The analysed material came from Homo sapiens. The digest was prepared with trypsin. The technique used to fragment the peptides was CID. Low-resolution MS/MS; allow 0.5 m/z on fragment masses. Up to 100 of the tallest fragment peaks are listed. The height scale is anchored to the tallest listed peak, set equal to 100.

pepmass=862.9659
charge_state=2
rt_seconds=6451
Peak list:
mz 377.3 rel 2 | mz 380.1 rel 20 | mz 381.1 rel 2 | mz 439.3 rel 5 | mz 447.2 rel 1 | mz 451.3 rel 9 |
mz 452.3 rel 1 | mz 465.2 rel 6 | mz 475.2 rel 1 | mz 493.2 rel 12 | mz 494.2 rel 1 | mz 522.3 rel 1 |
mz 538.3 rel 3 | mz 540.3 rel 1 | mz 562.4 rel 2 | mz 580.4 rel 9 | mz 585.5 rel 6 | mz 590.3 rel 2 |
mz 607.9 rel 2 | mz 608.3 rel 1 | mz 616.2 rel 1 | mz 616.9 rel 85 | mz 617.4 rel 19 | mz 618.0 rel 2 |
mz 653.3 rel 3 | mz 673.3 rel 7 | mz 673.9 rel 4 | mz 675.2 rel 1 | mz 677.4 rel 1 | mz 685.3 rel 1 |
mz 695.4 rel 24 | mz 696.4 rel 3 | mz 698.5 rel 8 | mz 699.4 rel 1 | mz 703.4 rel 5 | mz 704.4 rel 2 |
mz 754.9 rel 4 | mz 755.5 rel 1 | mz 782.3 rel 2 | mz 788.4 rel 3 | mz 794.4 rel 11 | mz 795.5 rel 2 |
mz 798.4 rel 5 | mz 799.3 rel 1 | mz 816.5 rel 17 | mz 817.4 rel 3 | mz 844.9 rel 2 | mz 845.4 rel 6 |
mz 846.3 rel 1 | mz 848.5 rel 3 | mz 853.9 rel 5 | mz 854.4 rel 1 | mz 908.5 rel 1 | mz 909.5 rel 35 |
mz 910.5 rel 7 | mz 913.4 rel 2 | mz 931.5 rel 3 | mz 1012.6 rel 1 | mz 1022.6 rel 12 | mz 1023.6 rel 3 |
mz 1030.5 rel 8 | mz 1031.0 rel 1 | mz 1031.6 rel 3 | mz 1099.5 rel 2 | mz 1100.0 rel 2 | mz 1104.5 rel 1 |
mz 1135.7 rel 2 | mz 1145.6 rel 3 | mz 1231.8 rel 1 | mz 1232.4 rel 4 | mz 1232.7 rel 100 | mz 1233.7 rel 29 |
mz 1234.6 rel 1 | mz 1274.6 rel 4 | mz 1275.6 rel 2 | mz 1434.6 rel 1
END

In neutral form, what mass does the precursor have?
1723.917 Da [(m/z − 1.00728) × 2].

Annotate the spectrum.
451.3 y1 | 580.4 y2 | 695.4 y3 | 794.4 y4 | 909.5 y5 | 1022.6 y6 | 1135.7 y7 | 1232.7 y8 | 616.9 y8(2+) | 673.3 y9(2+) | 754.9 y10(2+) | 380.1 b3 | 493.2 b4 | 703.4 b6 | 816.5 b7 | 931.5 b8 | 1030.5 b9 | 1145.6 b10 | 1274.6 b11 | 798.4 b7-H2O | 465.2 a4 | 788.4 a7 | 853.9 precursor-H2O(2+) | 381.1 b3 13C | 452.3 y1 13C | 494.2 b4 13C | 696.4 y3 13C | 704.4 b6 13C | 795.5 y4 13C | 799.3 b7-H2O 13C | 817.4 b7 13C | 910.5 y5 13C | 1023.6 y6 13C | 1233.7 y8 13C | 1275.6 b11 13C

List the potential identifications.
TDYIPLLDVDEK[+304.2071], secure, 99%